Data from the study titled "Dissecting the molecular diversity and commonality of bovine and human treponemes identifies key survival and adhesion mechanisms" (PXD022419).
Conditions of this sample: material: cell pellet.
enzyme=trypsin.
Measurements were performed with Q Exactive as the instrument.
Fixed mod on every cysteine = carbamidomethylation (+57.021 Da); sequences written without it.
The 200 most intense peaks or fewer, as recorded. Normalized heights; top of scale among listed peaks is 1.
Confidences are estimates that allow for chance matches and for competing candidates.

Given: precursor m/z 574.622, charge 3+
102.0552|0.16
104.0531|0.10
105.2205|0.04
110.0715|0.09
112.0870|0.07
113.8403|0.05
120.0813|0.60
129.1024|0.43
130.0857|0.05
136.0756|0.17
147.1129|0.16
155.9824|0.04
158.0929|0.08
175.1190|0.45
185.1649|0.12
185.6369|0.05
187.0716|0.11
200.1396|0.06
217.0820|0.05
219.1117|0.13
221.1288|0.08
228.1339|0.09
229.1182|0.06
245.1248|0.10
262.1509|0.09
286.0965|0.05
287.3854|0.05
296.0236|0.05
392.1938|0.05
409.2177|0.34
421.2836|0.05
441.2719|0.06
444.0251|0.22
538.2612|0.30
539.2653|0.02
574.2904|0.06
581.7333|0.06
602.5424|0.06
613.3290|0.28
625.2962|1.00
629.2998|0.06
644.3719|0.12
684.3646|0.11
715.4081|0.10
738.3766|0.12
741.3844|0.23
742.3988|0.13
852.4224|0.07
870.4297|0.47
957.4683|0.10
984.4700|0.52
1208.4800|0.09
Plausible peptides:
1. IVREDAGENLSEFSR [99%]
Mods: none; Explained intensity: 67%; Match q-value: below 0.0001; Source protein: Peptidase S24 (FUT82_12545, A0AAE6IWX2); Precursor neutral mass: 1720.844 Da; Residues whose order the peaks leave open: I1-D5
Ions assigned:
102.06 → immonium E
112.09 → immonium R-NH3
120.08 → immonium F
158.09 → y1-NH3
175.12 → y1
185.16 → a2
187.07 → internal DA
200.14 → internal NL-CO
217.08 → internal SE
228.13 → internal NL
245.12 → y2-NH3
262.15 → y2
392.19 → y3-NH3
409.22 → y3
538.26 → y4
539.27 → y4 iso1
613.33 → b5
625.30 → y5
684.36 → b6
738.38 → y6
741.38 → b7
852.42 → y7
870.43 → b8
984.47 → b9